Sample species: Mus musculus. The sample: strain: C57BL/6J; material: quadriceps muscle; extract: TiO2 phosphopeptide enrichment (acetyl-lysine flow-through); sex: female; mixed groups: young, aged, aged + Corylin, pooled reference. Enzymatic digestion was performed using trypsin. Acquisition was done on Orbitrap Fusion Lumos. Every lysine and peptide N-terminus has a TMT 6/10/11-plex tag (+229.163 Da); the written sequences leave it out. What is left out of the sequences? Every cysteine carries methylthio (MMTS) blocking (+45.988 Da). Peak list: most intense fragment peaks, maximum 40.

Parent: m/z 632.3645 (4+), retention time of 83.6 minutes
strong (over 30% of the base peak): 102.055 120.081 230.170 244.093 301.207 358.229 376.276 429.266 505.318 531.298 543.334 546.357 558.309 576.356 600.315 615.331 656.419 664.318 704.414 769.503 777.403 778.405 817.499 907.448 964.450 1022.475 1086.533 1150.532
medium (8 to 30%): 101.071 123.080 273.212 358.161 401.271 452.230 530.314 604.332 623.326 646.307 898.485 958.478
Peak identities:
m/z 376.28: y1 +K
m/z 505.32: y2 +E
m/z 576.36: y3 +A
m/z 704.41: y4 +Q
m/z 817.50: y5 +L
m/z 543.33: b3 +LEA
m/z 656.42: b4 +L
m/z 769.50: b5 +L
m/z 244.09: int. GGE
m/z 358.16: int. EVE
m/z 101.07: imm(Q)
m/z 102.06: imm(E)
m/z 230.17: tag ion
Candidates: {"LEALLQGGEVEEVILQAEK": "90%"}
Modified residues: only the fixed ones; Precursor mass error: -2.7 ppm; Bond coverage: 8 of 18; Organism: Mus musculus; Neutral mass: 2525.429 Da; Order taken from the database: L1-A3, Q6-I14